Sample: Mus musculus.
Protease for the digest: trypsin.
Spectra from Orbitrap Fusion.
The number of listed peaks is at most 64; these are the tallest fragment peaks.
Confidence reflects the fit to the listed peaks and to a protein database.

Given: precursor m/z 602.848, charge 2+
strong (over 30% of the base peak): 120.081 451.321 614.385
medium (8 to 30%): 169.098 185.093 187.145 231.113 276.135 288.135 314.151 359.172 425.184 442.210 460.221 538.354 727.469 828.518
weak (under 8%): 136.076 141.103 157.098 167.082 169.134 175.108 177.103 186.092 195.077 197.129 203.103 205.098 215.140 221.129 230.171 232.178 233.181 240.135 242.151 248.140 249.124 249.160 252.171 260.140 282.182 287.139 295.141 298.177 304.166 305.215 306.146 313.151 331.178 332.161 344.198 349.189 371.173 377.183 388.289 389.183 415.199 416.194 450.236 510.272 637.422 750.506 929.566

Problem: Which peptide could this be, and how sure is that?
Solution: AGFTTIYK[TMTpro] (confidence 99%)

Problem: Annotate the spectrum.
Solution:
immonium F	120.081
immonium Y	136.076
int(TT-CO)	175.108
int(GF-CO)	177.103
int(TT-H2O)	185.093
int(TI-CO)	187.145
int(TI-H2O)	197.129
int(TT)	203.103
int(GF)	205.098
int(TI)	215.140
int(FT-CO)	221.129
int(FT-H2O)	231.113
a3	248.140
int(FT)	249.124
b3	276.135
int(GFT-H2O)	288.135
whole tag	305.215
int(GFT)	306.146
a4	349.189
b4-H2O	359.172
b4	377.183
y1	451.321
b5-H2O	460.221
y2	614.385
y3	727.469
y4	828.518
y5	929.566

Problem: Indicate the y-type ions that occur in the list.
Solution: y1, y2, y3, y4 and y5.